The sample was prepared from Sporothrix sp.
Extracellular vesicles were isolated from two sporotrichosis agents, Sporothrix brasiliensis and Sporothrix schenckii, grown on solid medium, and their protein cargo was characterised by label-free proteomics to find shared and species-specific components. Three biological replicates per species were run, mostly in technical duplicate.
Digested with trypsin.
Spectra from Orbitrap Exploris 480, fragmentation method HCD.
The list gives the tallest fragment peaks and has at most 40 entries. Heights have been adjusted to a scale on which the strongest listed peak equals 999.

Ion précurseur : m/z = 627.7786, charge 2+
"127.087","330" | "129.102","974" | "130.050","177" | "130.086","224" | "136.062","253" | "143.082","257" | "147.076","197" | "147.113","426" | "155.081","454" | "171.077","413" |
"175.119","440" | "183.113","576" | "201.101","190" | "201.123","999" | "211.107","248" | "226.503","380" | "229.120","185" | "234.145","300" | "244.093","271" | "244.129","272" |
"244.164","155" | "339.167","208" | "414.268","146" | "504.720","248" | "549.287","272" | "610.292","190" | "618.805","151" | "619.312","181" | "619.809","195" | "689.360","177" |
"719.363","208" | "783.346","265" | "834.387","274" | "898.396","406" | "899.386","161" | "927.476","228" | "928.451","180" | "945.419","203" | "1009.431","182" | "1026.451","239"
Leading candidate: EVQDSM[+15.9949]SDLSK
How sure: 99%
Runners-up: none
Mods: oxidation on M6; Elemental formula: C49H83N13O23S; Calculated mass: 1253.5445 Da; Matched intensity: 48%; Bond coverage: 6 of 10; Neutral mass: 1253.543 Da; Order not fixed by the main ion series: E1-V2, S5-M6, S7-L9
Peak identities: y1-18 129.10; y1-17 130.09; y1 147.11; a2 201.12; b2-18 211.11; b2 229.12; y2 234.15; b3-18 339.17; y9-18(2+) 504.72; y5 549.29; y7-64 719.36; y7 783.35; y8-64 834.39; y8 898.40; y9-17 1009.43; y9 1026.45